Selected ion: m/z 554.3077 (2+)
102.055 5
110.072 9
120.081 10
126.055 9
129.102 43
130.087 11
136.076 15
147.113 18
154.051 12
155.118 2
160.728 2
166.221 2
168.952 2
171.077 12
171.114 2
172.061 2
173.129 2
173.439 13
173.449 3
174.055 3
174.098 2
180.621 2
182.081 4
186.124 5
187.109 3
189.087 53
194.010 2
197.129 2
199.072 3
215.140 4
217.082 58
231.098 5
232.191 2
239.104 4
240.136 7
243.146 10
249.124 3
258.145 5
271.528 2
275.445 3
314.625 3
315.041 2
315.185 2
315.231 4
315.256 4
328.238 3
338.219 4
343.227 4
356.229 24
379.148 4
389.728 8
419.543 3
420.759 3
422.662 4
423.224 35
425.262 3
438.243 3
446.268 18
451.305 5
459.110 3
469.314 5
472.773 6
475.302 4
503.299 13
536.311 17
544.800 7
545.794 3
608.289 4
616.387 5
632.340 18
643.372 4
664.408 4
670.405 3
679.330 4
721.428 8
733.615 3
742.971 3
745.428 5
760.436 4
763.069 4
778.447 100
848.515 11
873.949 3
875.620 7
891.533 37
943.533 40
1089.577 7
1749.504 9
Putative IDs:
- SEIGGKIFEK (prob. 0.99)
Modifications: none
Theoretical neutral mass: 1106.5972 Da
Mass error: +3.3 ppm
Matched intensity: 57%
Bonds covered: 7 of 9
Source protein: Protein sel-1 homolog 3 (SEL1L3, Q68CR1)
Location: 531-540
Species: Homo sapiens
Order not fixed by the main ion series: S1-E2, F8-E9
Matched peaks: 102.055 is Imm-E, 120.081 is Imm-F, 129.102 is y1-H2O, 130.087 is y1-NH3, 147.113 is y1, 171.114 is int. IG, 186.124 is int. GK, 189.087 is a2, 199.072 is b2-H2O, 217.082 is b2, 243.146 is int. GGK, 258.145 is y2-H2O, 356.229 is int. IGGK, 389.728 is y7++, 423.224 is y3, 446.268 is y8++, 536.311 is y4, 545.794 is p-NH3++, 664.408 is y5, 721.428 is y6, 760.436 is y7-H2O, 778.447 is y7, 891.533 is y8

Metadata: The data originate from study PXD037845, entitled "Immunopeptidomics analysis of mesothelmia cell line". The origin of the sample is Homo sapiens. Data were acquired on peptides that had not been treated with a protease. Data were collected on Orbitrap Fusion.